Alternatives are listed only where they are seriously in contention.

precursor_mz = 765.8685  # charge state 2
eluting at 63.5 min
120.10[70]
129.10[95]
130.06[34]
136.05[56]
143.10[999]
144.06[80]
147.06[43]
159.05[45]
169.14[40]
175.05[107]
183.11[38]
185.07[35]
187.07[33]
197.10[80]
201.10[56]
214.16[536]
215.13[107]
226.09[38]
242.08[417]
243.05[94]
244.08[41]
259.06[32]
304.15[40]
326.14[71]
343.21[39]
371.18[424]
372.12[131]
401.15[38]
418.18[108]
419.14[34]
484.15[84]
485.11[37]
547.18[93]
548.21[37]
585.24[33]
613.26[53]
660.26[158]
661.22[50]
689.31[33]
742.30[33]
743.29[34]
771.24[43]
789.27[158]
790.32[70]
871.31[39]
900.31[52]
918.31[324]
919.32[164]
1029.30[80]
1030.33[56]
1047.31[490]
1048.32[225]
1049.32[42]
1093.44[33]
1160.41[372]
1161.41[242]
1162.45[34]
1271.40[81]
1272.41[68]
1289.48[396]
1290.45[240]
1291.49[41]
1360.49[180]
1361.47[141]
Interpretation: (cam)-IAELEEELENER, probability 85%
Elemental formula: C63H103N17O27; Precursor error: +1.0 ppm; Share of listed intensity explained: 83%; Bond coverage: 11 of 11; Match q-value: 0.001; Neutral mass: 1529.722 Da; Residues the ladder does not order: none
Interpreted peaks:
120.10[70] ?
129.10[95] ?
130.06[34] ?
136.05[56] ?
143.10[999] a1
144.06[80] ?
147.06[43] ?
159.05[45] ?
169.14[40] ?
175.05[107] y1
183.11[38] ?
185.07[35] ?
187.07[33] ?
197.10[80] ?
201.10[56] ?
214.16[536] a2
215.13[107] ?
226.09[38] ?
242.08[417] b2
243.05[94] ?
244.08[41] ?
259.06[32] ?
304.15[40] y2
326.14[71] ?
343.21[39] a3
371.18[424] b3
372.12[131] b3 M+1
401.15[38] y3-NH3
418.18[108] y3
419.14[34] y3 M+1
484.15[84] b4
485.11[37] b4 M+1
547.18[93] y4
548.21[37] y4 M+1
585.24[33] a5
613.26[53] b5
660.26[158] y5
661.22[50] y5 M+1
689.31[33] ?
742.30[33] b6
743.29[34] ?
771.24[43] y6-H2O
789.27[158] y6
790.32[70] y6 M+1
871.31[39] b7
900.31[52] y7-H2O
918.31[324] y7
919.32[164] y7 M+1
1029.30[80] y8-H2O
1030.33[56] ?
1047.31[490] y8
1048.32[225] y8 M+1
1049.32[42] ?
1093.44[33] ?
1160.41[372] y9
1161.41[242] y9 M+1
1162.45[34] ?
1271.40[81] y10-H2O
1272.41[68] ?
1289.48[396] y10
1290.45[240] y10 M+1
1291.49[41] ?
1360.49[180] y11
1361.47[141] y11 M+1

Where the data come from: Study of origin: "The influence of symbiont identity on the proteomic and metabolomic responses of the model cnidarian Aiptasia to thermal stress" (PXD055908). Sample species: Exaiptasia diaphana. Recorded for this sample: material: host tissue fraction (symbionts removed). Proteolysis: trypsin. Spectra were acquired by HCD fragmentation; the instrument was Orbitrap Fusion Lumos. Fragments were measured at unit resolution, so match them within 0.5 m/z.